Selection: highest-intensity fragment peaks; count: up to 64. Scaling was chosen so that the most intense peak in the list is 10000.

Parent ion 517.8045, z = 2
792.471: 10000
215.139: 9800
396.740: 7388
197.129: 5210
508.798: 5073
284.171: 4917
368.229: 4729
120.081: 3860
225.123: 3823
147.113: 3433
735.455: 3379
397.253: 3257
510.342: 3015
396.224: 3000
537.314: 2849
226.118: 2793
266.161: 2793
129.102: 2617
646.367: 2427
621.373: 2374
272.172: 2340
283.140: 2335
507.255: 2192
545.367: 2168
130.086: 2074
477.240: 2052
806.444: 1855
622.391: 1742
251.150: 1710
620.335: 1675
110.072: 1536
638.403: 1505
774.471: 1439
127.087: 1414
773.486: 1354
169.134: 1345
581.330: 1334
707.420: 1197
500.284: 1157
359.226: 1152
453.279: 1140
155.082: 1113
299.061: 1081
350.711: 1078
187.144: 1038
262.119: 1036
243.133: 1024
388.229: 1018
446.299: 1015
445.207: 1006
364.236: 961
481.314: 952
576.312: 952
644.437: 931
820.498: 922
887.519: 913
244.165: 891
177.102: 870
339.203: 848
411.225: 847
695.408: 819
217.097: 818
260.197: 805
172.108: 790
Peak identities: 147.11 y1+, 284.17 y2+, 397.25 y3+, 510.34 y4+, 638.40 y5+, 735.46 y6+, 368.23 y6++, 792.47 y7+, 396.74 y7++, 453.28 y8++, 243.13 b2+, 129.10 y1-H2O+, 130.09 y1-NH3+, 266.16 y2-H2O+, 621.37 y5-NH3+, 388.23 y7-NH3++, 225.12 b2-H2O+, 507.26 b5-H2O+, 620.34 b6-H2O+, 215.14 a2+, 508.80 prec-H2O++, 127.09 internal-GP-CO, 155.08 internal-GP, 226.12 internal-PQ, 251.15 internal-LH, 283.14 internal-GPQ, 339.20 internal-PQL, 364.24 internal-LLH, 396.22 internal-LGPQ, 110.07 immonium H
Call: ELGPQLLHK - 0.99
Modifications: none | Elemental formula: C47H79N13O13 | Calculated mass: 1033.5920 Da | Precursor error: +2.3 ppm | Share of listed intensity explained: 65% | Backbone bonds with an ion: 8 of 8 | From protein: COMM domain-containing protein 8 (COMMD8, Q9NX08) | Location: 18-26 | Taxon: Homo sapiens | Measured neutral mass: 1033.594 Da | Stretches of unproven order: none

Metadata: The sample was prepared from Homo sapiens. MS2 fragmentation method: HCD.